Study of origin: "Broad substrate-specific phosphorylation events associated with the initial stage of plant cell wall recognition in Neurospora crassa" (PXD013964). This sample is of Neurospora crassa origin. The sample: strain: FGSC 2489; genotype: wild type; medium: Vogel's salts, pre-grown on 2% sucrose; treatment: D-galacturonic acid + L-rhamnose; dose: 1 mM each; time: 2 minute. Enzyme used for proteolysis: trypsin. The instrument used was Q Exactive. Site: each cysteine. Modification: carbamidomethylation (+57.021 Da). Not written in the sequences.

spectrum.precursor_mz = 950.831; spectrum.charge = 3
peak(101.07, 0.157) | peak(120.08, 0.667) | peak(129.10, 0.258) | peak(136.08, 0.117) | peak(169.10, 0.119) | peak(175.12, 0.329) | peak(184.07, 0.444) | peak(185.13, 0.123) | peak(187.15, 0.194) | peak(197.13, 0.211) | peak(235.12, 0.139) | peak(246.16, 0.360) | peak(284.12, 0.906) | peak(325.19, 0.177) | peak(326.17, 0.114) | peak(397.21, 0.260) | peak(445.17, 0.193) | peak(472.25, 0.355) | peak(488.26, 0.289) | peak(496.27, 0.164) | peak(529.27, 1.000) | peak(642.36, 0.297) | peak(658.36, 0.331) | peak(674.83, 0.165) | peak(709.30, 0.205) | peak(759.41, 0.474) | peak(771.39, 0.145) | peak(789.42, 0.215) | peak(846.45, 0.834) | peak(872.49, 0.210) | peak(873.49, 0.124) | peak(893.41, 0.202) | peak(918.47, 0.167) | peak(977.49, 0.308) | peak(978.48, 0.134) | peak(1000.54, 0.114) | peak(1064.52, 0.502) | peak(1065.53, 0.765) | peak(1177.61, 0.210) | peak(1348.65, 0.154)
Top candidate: KIEGSQQFFPADLVLLSMGFLGPEAR - 99%
Mods: none
Calculated mass: 2849.4786 Da
Explained intensity: 67%
Protein: Glutamate synthase [NADH] (en(am)-2, V5IN94)
Neutral mass: 2849.471 Da
Annotated peaks:
m/z 175.12: y1
m/z 246.16: y2
m/z 472.25: y4
m/z 529.27: y5
m/z 642.36: y6
m/z 789.42: y7
m/z 846.45: y8
m/z 977.49: y9
m/z 1064.52: y10
m/z 1177.61: y11
m/z 771.39: b7
m/z 918.47: b8
m/z 1065.53: b9
m/z 1348.65: b12
m/z 674.83: b12(2+)
m/z 169.10: internal-PA
m/z 284.12: internal-PAD
m/z 397.21: internal-PADL
m/z 496.27: internal-PADLV
m/z 101.07: immonium Q
m/z 120.08: immonium F